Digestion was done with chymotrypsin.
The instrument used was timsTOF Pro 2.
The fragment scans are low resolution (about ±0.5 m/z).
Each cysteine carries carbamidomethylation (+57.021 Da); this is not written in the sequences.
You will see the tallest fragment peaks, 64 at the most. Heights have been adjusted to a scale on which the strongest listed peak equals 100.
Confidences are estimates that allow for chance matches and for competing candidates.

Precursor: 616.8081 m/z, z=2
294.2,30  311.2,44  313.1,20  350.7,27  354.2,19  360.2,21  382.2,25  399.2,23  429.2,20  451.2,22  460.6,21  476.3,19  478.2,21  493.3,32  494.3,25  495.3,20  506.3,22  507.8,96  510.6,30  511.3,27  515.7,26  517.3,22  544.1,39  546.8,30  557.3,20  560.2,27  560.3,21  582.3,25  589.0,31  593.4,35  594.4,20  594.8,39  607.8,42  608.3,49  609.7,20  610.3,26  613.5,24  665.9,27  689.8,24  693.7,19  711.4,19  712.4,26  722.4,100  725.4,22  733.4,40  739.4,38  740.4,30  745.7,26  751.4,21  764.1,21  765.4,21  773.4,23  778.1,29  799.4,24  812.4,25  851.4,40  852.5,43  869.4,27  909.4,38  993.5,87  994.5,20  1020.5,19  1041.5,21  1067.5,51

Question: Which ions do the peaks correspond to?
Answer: y2 +KF 294.2; y5 +VEA 593.4; y6 +E 722.4; y7 +E 851.4; y9 +AA 993.5; b3 +[Gln->pyro-Glu]-QKA 311.2; b4 +A 382.2; b5 +E 511.3; b7 +EV 739.4; b10 +EAK 1067.5; y4-H2O 476.3; b5-H2O 493.3; a4 354.2; a7 711.4; p-H2O++ 607.8; y9 iso1 994.5

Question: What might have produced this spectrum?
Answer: [Gln->pyro-Glu]-QKAAEEVEAKF (confidence 99%)

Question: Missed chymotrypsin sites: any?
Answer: No missed sites.